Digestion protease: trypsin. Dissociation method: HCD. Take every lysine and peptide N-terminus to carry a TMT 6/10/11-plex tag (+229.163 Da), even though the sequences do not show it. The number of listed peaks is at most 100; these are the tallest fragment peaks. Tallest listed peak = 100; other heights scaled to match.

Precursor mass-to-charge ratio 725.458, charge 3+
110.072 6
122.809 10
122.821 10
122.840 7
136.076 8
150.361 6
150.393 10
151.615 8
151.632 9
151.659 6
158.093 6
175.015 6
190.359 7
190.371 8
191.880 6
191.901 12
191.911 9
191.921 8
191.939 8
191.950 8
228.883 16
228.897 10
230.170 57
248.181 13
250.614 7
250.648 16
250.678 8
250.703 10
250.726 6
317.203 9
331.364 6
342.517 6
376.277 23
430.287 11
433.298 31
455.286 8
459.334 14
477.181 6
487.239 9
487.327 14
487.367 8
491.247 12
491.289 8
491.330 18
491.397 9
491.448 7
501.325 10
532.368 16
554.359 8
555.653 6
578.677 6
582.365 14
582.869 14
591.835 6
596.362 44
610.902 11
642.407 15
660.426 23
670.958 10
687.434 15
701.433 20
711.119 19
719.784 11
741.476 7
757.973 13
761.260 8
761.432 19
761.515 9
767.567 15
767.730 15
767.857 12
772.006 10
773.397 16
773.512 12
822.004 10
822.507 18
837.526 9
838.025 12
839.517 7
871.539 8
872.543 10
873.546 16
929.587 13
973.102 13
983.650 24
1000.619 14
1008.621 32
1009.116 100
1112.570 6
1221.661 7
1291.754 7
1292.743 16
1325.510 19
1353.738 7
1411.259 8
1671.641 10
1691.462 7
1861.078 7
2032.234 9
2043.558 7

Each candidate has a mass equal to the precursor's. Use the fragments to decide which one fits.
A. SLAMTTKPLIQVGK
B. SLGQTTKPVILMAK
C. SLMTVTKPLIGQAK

A, peptide SLAMTTKPLIQVGK. Matching b and y ions: 18 for A, 4 for B and 5 for C.

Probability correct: 99%
Fragment annotation: 230.170 intact tag, 317.203 b1, 376.277 y1, 430.287 b2, 433.298 y2, 501.325 b3, 532.368 y3, 582.365 y12+++, 596.362 b7++, 660.426 y4, 670.958 y8++, 701.433 b9++, 719.784 precursor-NH3+++, 757.973 b10++, 772.006 y10++, 773.512 y5, 822.004 b11++, 822.507 b11++ isotope, 837.526 y11++, 838.025 y11++ isotope, 871.539 b12++, 929.587 y13++, 983.650 y7